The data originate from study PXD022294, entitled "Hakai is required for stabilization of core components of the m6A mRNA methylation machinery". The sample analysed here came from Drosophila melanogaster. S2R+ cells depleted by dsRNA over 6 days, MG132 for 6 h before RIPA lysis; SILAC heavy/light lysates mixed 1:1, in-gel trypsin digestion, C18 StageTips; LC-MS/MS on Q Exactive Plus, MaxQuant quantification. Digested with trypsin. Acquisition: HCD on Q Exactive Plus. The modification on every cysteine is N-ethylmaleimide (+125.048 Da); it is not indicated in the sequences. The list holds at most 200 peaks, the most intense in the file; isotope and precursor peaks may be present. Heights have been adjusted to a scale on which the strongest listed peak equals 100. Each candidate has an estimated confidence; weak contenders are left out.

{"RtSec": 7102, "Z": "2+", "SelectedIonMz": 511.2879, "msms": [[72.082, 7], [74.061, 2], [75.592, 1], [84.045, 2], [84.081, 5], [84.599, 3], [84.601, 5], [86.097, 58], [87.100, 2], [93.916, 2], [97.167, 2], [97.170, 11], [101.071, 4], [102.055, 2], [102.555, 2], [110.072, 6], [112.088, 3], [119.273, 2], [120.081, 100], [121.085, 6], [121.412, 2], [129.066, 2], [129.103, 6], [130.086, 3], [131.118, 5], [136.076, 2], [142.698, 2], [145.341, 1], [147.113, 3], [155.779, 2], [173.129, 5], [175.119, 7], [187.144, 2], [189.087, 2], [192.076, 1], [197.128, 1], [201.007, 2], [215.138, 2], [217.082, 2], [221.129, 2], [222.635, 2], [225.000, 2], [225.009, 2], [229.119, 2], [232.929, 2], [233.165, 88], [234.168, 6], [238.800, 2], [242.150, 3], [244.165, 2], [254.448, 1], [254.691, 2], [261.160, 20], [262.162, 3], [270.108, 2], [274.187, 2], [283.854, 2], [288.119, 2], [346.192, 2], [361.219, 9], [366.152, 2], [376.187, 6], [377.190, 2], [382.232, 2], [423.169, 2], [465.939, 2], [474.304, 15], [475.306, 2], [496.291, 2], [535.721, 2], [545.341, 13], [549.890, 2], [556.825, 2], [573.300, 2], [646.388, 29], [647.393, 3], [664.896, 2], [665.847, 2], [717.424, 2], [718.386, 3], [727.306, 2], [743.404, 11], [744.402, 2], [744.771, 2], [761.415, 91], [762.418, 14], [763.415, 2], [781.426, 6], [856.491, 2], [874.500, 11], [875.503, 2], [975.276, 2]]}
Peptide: FLDTAISVR (0.99)
Modifications: none
Molecular formula: C46H76N12O14
Error: +0.8 ppm
Backbone bonds with an ion: 8 of 8
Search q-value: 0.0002
Observed mass: 1020.561 Da
Order taken from the database: none
Assignments:
120.081 immonium F
761.415 y_7
233.165 a_2
86.097 immonium L/I
646.388 y_6
261.160 b_2
474.304 y_4
762.418 y_7 iso1
545.341 y_5
874.500 y_8
743.404 y_7-H2O
361.219 y_3
175.119 y_1
72.082 immonium V
121.085 immonium F iso1
376.187 b_3
234.168 a_2 iso1
647.393 y_6 iso1
112.088 immonium R-NH3
262.162 b_2 iso1
217.082 internal DT
274.187 y_2
288.119 internal DTA
87.100 immonium L/I iso1
875.503 y_8 iso1
189.087 internal DT-CO
475.306 y_4 iso1
856.491 y_8-H2O
74.061 immonium T
744.402 y_7-H2O iso1
270.108 internal DTA-H2O
229.119 internal LD
763.415 y_7 iso2
377.190 b_3 iso1